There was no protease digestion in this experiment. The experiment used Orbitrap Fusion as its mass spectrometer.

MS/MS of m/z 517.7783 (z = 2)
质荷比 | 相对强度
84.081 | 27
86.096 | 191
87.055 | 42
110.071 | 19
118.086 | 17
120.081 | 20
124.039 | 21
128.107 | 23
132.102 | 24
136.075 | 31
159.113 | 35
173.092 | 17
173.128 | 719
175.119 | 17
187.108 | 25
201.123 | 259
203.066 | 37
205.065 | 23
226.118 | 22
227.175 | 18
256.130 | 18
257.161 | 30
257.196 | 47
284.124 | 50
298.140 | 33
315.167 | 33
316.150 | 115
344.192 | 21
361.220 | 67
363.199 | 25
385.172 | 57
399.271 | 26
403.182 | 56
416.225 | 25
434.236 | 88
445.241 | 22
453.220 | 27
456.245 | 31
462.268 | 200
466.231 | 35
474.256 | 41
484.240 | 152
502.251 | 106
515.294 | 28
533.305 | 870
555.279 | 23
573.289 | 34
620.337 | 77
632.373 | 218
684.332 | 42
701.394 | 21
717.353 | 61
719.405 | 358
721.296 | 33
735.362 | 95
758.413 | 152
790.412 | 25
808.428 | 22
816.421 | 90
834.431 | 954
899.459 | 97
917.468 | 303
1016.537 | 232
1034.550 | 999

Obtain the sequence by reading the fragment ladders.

The precursor at m/z 517.7783 with charge 2+ has a neutral mass of 1033.542 Da.

Take water plus a proton (19.018) as the start and read the y series from the C-terminus:
y1 118.086: +99.068 = V
y3 361.220: +243.134 = a gap that may be D + K, or R + S (this step gives no order)
y4 462.268: +101.048 = T
y5 533.305: +71.037 = A
y6 632.373: +99.068 = V
y7 719.405: +87.032 = S
y8 834.431: +115.026 = D
Step from the last y ion to MH+: 200.12 = a gap that may be L/I + S, or T + V (this step gives no order)

b series, N-terminal end first, starting from the mass of a proton (1.007):
b2 201.123: +200.116 = a gap that may be L/I + S, or T + V (this step gives no order)
b3 316.150: +115.027 = D
b4 403.182: +87.032 = S
b5 502.251: +99.069 = V
b6 573.289: +71.038 = A
b(n) 917.468: +344.179 = an unresolved gap
Gap between the last b ion and the whole peptide (MH+, less water): 99.07 = V

Reading, N- to C-terminus: (200.116 Da)DSVAT(243.134 Da)V (unresolved stretches are given as masses).

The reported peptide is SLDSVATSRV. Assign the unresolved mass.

Gap 200.116 -> SL (200.116)
Gap 243.134 -> SR (243.133)
Calculated mass 1033.540 Da; observed 1033.542 Da.

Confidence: confident
Identified fragments: y1 (118.09); y3 (361.22); y4 (462.27); y5 (533.31); y6 (632.37); y7 (719.41); y8 (834.43); b2 (201.12); b3 (316.15); b4 (403.18); b5 (502.25); b6 (573.29); b9 (917.47); y2-17 (257.16); y3-17 (344.19); y4-17 (445.24); y5-18 (515.29); y7-18 (701.39); y8-18 (816.42); b3-18 (298.14); b4-18 (385.17); b5-18 (484.24); b6-18 (555.28); b9-18 (899.46); a2 (173.13); a5 (474.26); p (1034.55); internal SV-28 (159.11); internal AT (173.09); internal SV (187.11); internal DS (203.07); internal ATSR (416.23); imm. L/I (86.10)